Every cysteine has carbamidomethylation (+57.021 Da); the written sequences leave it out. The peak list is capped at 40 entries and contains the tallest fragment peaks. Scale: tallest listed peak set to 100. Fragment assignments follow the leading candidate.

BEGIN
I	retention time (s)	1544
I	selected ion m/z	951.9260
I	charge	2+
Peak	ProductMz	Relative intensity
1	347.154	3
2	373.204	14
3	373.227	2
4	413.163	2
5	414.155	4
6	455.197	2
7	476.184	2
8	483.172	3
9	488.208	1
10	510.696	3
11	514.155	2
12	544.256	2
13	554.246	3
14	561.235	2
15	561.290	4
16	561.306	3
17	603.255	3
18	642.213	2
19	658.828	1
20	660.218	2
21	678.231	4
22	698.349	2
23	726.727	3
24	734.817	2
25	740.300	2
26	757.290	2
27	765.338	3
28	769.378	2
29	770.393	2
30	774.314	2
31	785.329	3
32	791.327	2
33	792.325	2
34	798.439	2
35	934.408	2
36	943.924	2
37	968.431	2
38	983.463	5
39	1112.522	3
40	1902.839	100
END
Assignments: 373.20 is y3 | 561.29 is y5 | 698.35 is y6 | 769.38 is y7 | 983.46 is y9 | 1112.52 is y10 | 678.23 is b7 | 791.33 is b8 | 544.26 is y5-NH3 | 414.16 is b5-H2O | 660.22 is b7-H2O | 1902.84 is parent
Possible identities:
* STEGGMDIEDVAHSTPEK (0.90)
Molecular formula: C77H123N21O33S | Error: +3.2 ppm | Cleavages seen: 7 of 17 | Protein: Succinate--CoA ligase [ADP-forming] subunit beta (sucC, B8GYZ1) | Residues: 136-153 | Protein's organism: Caulobacter vibrioides | Measured neutral mass: 1901.837 Da | Residues the ladder does not order: S1-D7, D10-V11, S14-T15, P16-K18

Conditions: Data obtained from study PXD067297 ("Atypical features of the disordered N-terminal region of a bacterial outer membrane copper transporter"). Sample from Caulobacter vibrioides NA1000. Caulobacter vibrioides strains with mutated or truncated PcoB (outer membrane copper transporter) and PcoA were compared by proteomics of periplasmic/outer membrane fractions. The study asks how the PcoB N-terminal domain affects PcoA and PcoB abundance and stability. The proteins had been digested by trypsin. Instrument = timsTOF Pro.